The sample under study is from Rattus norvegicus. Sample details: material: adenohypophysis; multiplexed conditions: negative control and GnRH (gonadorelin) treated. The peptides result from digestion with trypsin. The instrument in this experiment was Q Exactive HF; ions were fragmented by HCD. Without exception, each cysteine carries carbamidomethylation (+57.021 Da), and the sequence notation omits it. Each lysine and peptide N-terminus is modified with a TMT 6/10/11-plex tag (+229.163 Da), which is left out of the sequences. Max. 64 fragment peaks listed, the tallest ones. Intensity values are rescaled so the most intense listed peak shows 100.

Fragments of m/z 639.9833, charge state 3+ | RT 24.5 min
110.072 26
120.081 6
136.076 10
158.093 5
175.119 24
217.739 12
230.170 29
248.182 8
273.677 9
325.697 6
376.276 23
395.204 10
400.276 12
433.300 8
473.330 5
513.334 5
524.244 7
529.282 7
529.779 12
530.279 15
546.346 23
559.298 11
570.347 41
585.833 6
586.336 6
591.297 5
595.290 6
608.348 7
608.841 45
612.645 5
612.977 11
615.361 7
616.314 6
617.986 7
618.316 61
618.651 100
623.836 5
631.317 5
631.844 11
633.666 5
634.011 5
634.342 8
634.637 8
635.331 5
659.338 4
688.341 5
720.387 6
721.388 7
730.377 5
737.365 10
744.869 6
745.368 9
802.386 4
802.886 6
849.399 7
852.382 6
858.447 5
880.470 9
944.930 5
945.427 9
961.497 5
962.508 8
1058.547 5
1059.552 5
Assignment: RYEM[Oxidation]LQDNVEGYR
Posterior probability: 0.90
Molecular formula: C79[13C]4H129N22[15N]O27S
Monoisotopic mass: 1916.9254 Da
Matched intensity: 27%
Bonds covered: 5 of 12
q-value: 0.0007
Protein: Nucleoprotein TPR (Tpr, F1MA98)
Organism: Rattus norvegicus
Observed mass: 1916.928 Da
Identified fragments:
110.072 26 n/a
120.081 6 n/a
136.076 10 imm. Y
158.093 5 y_1-NH3
175.119 24 y_1
217.739 12 n/a
230.170 29 tag ion
248.182 8 n/a
273.677 9 n/a
325.697 6 n/a
376.276 23 n/a
395.204 10 y_3
400.276 12 n/a
433.300 8 n/a
473.330 5 n/a
513.334 5 n/a
524.244 7 y_4
529.282 7 n/a
529.779 12 n/a
530.279 15 n/a
546.346 23 n/a
559.298 11 n/a
570.347 41 n/a
585.833 6 n/a
586.336 6 n/a
591.297 5 b_7^2+
595.290 6 n/a
608.348 7 n/a
608.841 45 n/a
612.645 5 n/a
612.977 11 n/a
615.361 7 n/a
616.314 6 n/a
617.986 7 n/a
618.316 61 n/a
618.651 100 precursor-CH4SO^3+
623.836 5 n/a
631.317 5 n/a
631.844 11 n/a
633.666 5 n/a
634.011 5 n/a
634.342 8 n/a
634.637 8 n/a
635.331 5 n/a
659.338 4 n/a
688.341 5 n/a
720.387 6 n/a
721.388 7 n/a
730.377 5 n/a
737.365 10 y_6
744.869 6 n/a
745.368 9 n/a
802.386 4 n/a
802.886 6 n/a
849.399 7 n/a
852.382 6 y_7
858.447 5 n/a
880.470 9 n/a
944.930 5 n/a
945.427 9 n/a
961.497 5 n/a
962.508 8 n/a
1058.547 5 n/a
1059.552 5 n/a